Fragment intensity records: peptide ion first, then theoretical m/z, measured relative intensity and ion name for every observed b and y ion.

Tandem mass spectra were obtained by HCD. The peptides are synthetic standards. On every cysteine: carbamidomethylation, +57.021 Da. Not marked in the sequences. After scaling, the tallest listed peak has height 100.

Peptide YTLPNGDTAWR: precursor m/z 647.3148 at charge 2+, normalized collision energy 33
175.119	11	y1
265.118	15	b2
361.198	4	y2
432.235	3	y3
458.717	30	y8++
515.259	5	y9++
533.283	17	y4
648.310	4	y5
705.331	14	y6
819.374	22	y7
916.427	100	y8
1029.511	12	y9
1130.559	3	y10

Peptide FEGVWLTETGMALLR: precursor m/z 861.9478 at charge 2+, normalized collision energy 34
175.119	100	y1
277.118	35	b2
288.203	16	y2
334.140	55	b3
433.208	53	b4
660.386	58	y6
761.434	24	y7
788.414	60	y14++
890.476	20	y8
991.524	88	y9
1104.608	46	y10
1290.688	81	y11
1446.777	18	y13

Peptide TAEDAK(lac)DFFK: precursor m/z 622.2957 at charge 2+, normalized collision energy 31
147.113	42	y1
173.092	100	b2
294.181	17	y2
302.135	8	b3
402.175	1	b7++
414.219	9	y6++
417.162	5	b4
441.250	24	y3
488.199	6	b5
556.277	24	y4
756.393	21	y5
827.430	25	y6
942.457	46	y7
950.410	1	b8
1071.499	42	y8
1142.536	11	y9

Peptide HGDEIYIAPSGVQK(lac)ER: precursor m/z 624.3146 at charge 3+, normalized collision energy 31
175.119	51	y1
276.624	4	b5++
304.162	15	y2
310.115	3	b3
358.156	10	b6++
414.698	4	b7++
438.233	8	y7++
439.157	6	b4
486.759	44	y8++
504.278	2	y3
522.278	3	y9++
552.241	29	b5
632.336	24	y4
715.305	100	b6
781.415	2	y13++
784.391	7	b14++
788.426	19	y6
828.389	13	b7
875.458	49	y7
899.426	4	b8
972.511	86	y8
1043.548	24	y9
1140.532	2	b11
1156.632	4	y10

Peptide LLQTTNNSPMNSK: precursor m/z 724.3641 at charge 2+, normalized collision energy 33
147.113	9	y1
227.175	34	b2
234.145	33	y2
348.188	30	y3
355.234	17	b3
576.281	100	y5
663.313	41	y6
777.356	16	y7
891.399	32	y8
992.447	49	y9
1093.494	60	y10
1221.553	16	y11

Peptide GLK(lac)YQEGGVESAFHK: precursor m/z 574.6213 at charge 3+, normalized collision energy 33
147.113	23	y1
171.113	37	b2
284.172	58	y2
295.158	3	y5++
331.679	4	b5++
359.680	5	y6++
371.229	100	b3
396.200	7	b6++
409.214	5	y7++
424.711	3	b7++
431.240	30	y3
437.725	4	y8++
466.235	10	y9++
502.277	22	y4
534.292	15	b4
589.309	73	y5
594.786	5	y11++
662.351	10	b5
676.318	17	y12++
718.352	97	y6
776.376	16	y13++
817.420	19	y7
848.415	4	b7
874.442	31	y8
905.436	11	b8
931.463	65	y9
1060.506	67	y10
1188.564	11	y11
1351.628	7	y12

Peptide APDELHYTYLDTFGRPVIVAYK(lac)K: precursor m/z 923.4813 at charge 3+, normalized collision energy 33
147.113	50	y1
169.097	16	b2
284.124	14	b3
347.229	100	y2
413.167	50	b4
510.292	35	y3
526.251	29	b5
581.329	30	y4
663.310	53	b6
680.398	13	y5
725.924	29	y12++
783.438	5	y13++
793.482	7	y6
812.370	21	b14++
826.373	31	b7
839.980	6	y14++
890.420	5	b15++
921.512	10	y15++
927.421	10	b8
972.035	45	y16++
988.481	20	b17++
989.603	17	y8
1045.023	26	b18++
1053.567	46	y17++
1090.484	7	b9
1094.557	37	b19++
1122.097	46	y18++
1130.076	46	b20++
1203.568	4	b10
1211.608	20	b21++
1300.673	9	y21++
1311.666	7	b22++
1318.595	15	b11
1450.842	12	y12
1565.869	7	y13
1678.953	5	y14
1842.016	6	y15
1943.064	5	y16

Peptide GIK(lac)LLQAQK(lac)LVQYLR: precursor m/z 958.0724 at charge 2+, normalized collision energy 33
171.113	7	b2
175.119	31	y1
288.203	13	y2
371.229	100	b3
451.266	18	y3
484.313	26	b4
579.325	32	y4
597.397	8	b5
678.393	25	y5
725.456	2	b6
791.477	23	y6
991.594	20	y7
1119.652	40	y8
1190.689	74	y9
1318.748	73	y10
1431.832	60	y11
1544.916	30	y12
1745.032	3	y13